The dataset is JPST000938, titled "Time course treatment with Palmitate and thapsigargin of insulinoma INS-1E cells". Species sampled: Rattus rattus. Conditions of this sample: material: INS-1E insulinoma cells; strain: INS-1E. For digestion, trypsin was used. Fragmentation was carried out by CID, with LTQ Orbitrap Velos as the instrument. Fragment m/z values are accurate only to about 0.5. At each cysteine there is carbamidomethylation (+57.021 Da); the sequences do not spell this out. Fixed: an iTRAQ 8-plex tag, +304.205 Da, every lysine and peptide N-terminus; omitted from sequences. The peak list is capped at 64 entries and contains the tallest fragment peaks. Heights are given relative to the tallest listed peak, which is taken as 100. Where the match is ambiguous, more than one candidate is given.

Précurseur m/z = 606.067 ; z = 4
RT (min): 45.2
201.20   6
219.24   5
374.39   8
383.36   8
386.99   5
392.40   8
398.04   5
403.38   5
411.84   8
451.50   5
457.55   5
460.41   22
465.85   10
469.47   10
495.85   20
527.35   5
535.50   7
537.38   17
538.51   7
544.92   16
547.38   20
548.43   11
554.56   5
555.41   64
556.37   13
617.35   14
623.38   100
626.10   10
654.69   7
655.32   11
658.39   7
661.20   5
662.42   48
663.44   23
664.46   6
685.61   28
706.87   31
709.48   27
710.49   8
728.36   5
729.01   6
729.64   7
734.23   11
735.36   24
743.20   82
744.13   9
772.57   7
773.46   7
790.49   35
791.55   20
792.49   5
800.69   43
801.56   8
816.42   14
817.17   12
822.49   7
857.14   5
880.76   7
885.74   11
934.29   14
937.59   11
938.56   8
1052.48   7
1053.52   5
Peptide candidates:
* SYPGIDKDFQDSGLDR, very strong, 99%
PTMs: only the fixed ones; Formula: C92[13C]14H165N27[15N]2O35; Theoretical neutral mass: 2420.2433 Da; Peptide ends: one end was not made by the enzyme; Residues whose order the peaks leave open: L14-R16
Fragment matches:
623.38	y(14)+++
743.20	b(8)++ or y(10)++
555.41	b(2)+
662.42	y(6)+
800.69	y(11)++
790.49	y(7)+
685.61	b(7)++
709.48	b(4)+
663.44	y(6)+ iso1
460.41	y(4)+
547.38	y(5)+
495.85	y(10)+++
791.55	y(7)+ iso1
537.38	b(2)-H2O+
816.42	b(9)++
934.29	y(14)++
556.37	b(2)+ iso1
885.74	y(13)++
734.23	b(8)-H2O++ or y(10)-H2O++
937.59	b(6)+ or y(8)+
469.47	y(8)++
411.84	b(5)++
710.49	b(4)+ iso1
392.40	b(1)+
773.46	y(7)-NH3+
1052.48	y(9)+
538.51	b(2)-H2O+ iso1
880.76	b(10)++
822.49	b(5)+
1053.52	y(9)+ iso1
403.38	y(3)+
857.14	y(12)++